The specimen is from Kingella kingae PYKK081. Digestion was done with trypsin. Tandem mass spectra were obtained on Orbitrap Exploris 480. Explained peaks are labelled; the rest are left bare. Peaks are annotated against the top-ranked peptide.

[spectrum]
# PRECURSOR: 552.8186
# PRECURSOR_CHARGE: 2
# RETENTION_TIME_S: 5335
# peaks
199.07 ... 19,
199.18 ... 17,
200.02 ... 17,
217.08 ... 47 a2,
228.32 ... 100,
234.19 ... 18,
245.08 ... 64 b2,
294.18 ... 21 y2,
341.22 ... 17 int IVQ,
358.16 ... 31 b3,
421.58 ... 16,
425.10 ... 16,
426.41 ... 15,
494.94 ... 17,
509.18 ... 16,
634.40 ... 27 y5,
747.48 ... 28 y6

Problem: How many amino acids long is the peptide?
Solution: A total of 9 residues.

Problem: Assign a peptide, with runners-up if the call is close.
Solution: DEIIVQLFK (0.99)

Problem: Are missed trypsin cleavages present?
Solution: None were missed.

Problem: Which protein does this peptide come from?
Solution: DNA-binding transcriptional repressor AcrR (NCTC10529_00606, A0AAX2J1W3), residues 67 to 75.

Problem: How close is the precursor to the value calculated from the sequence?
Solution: That is an error of 0.0 ppm, since the calculated m/z is 552.8186.